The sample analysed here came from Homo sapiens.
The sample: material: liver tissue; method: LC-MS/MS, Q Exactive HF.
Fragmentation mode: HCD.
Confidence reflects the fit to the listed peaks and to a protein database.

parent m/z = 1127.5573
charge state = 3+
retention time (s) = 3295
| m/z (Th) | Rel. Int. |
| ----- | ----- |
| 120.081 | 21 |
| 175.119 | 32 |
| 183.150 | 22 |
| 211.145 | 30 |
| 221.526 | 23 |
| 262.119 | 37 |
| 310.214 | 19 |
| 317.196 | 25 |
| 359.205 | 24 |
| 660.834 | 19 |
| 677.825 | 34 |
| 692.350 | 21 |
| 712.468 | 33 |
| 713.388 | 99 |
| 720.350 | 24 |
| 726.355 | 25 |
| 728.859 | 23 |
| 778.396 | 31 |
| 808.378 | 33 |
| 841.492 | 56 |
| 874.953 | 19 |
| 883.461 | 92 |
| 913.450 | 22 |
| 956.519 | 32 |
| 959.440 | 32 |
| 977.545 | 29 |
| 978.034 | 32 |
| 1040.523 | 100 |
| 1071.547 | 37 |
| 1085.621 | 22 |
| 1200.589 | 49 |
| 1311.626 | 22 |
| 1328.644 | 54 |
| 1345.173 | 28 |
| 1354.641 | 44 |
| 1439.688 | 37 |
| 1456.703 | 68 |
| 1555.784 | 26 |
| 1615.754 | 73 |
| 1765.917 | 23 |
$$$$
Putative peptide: FNPPHVHGIDDVTGEPLVQQEDDKPEAVAAR (90%)
Modifications: none
Chemical formula: C147H226N42O50
Calculated mass: 3379.6433 Da
Error: +2.0 ppm
Intensity explained: 79%
Bond coverage: 13 of 30
Protein match: Adenylate kinase 4, mitochondrial (AK4, P27144)
Position in protein: 140-170
Protein's organism: Homo sapiens
Precursor neutral mass: 3379.650 Da
Residues whose order the peaks leave open: F1-N2, P3-V6, H7-V12, T13-E15, P16-L17, P25-V28
Fragment annotation:
1040.523 → y29³⁺
713.388 → y7
883.461 → y16²⁺
1615.754 → b15
1456.703 → y13
841.492 → y8
1328.644 → b12
1200.589 → y11
1071.547 → y10
1439.688 → y13-NH3
262.119 → b2
808.378 → b15²⁺
175.119 → y1
956.519 → y9
778.396 → y14²⁺
211.145 → int PL
1345.173 → y25²⁺
1555.784 → y14
317.196 → y3
720.350 → y13-NH3²⁺
1765.917 → y16
728.859 → y13²⁺
1311.626 → b12-NH3
183.150 → int PL-CO
913.450 → b17²⁺
120.081 → immonium F
692.350 → b6
310.214 → int PLV
874.953 → y16-NH3²⁺